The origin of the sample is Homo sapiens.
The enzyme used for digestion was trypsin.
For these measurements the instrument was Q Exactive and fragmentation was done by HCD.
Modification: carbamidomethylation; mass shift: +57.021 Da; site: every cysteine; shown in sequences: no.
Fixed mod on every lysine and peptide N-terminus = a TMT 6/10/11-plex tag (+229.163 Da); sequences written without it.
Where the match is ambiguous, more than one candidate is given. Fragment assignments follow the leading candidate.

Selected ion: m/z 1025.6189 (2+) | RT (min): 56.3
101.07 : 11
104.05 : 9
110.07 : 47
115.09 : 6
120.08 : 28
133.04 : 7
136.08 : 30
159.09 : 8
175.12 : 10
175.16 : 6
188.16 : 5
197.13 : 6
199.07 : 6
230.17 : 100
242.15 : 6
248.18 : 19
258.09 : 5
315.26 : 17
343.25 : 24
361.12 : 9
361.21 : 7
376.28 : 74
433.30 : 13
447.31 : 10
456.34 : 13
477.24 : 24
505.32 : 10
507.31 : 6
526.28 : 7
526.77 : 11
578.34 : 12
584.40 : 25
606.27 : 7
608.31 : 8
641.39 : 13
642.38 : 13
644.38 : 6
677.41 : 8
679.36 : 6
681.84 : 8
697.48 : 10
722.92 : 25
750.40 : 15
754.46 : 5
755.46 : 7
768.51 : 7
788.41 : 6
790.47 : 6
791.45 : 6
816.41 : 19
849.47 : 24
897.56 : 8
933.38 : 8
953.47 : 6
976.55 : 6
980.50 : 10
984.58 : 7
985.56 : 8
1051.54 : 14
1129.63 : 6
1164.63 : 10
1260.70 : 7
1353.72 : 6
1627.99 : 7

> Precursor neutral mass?
2049.223 Da. Working: subtract the proton mass 1.00728 from the m/z, then multiply by 2.

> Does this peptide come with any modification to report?
No, none to report.

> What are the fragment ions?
{"230.17": "intact tag", "376.28": "y1", "136.08": "imm. Y", "584.40": "b3", "343.25": "b1", "315.26": "a1", "456.34": "b2", "578.34": "y3", "101.07": "imm. Q", "697.48": "b4", "677.41": "y4", "897.56": "b6", "768.51": "b5", "984.58": "b7", "1353.72": "y10", "1129.63": "b8-H2O", "790.47": "y5"}

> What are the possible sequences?
ILQIAESYLIVSDK
Conf.: 0.99

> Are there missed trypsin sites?
The peptide contains none.

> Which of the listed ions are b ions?
b1, b2, b3, b4, b5, b6 and b7.

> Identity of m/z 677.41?
m/z 677.41: y4, the last 4 residues (VSDK), charge 1+.